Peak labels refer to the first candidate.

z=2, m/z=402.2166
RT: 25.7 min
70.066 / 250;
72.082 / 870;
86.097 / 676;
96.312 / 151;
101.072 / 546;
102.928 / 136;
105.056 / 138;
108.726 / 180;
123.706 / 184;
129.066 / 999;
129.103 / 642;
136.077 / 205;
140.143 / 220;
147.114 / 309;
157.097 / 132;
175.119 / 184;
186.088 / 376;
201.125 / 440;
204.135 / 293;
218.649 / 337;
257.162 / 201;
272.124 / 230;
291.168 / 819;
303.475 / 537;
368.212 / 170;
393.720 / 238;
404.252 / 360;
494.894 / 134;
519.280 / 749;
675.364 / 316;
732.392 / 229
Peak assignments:
72.082 imm. V
86.097 imm. L/I
101.072 a2
129.066 b2
129.103 y1-H2O
147.114 y1
157.097 internal GV
186.088 b3
201.125 internal IS
204.135 y2
272.124 internal GVD
291.168 y3
404.252 y4
519.280 y5
675.364 y7
732.392 y8
Possible identities:
1) AGGVDISGK | very strong, 99%
Modifications: none; Bonds covered: 8 of 8; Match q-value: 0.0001; Organism: Drosophila melanogaster; Precursor neutral mass: 802.419 Da; Order not fixed by the main ion series: none

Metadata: Species of origin: Drosophila melanogaster. Sample conditions: material: cultured cells; medium: Schneider's Drosophila medium; time: 48 h. The proteins underwent trypsin digestion. The instrument in this experiment was Q Exactive HF; ions were fragmented by HCD.